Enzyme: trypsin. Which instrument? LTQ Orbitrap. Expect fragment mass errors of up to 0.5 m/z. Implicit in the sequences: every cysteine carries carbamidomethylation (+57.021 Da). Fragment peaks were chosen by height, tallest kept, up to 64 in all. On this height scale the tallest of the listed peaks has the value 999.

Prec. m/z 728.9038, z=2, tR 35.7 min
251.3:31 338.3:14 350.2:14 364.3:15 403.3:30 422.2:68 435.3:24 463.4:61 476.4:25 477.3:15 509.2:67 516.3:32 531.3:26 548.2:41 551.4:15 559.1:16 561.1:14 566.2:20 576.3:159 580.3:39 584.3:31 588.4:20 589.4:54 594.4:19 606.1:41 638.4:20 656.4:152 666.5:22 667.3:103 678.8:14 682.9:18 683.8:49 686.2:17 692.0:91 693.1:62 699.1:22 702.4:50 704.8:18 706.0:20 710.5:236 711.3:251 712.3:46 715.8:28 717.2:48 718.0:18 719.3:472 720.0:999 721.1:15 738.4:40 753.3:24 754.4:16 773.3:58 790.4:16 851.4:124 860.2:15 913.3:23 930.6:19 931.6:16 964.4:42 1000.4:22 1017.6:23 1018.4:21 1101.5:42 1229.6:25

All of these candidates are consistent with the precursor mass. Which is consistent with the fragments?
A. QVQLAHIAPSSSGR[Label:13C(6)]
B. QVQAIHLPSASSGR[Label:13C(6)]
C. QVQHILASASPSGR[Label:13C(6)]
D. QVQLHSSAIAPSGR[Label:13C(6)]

Answer: C

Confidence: secure
Annotation:
- y4, 422.2
- y5, 509.2
- y6, 580.3
- b5-NH3, 589.4
- b5, 606.1
- y7, 667.3
- b6-NH3, 702.4
- b6, 719.3
- precursor-H2O²⁺, 720.0
- y8, 738.4
- b7-NH3, 773.3
- y9, 851.4
- y10, 964.4
- b10-H2O, 1017.6
- y11, 1101.5
- y12, 1229.6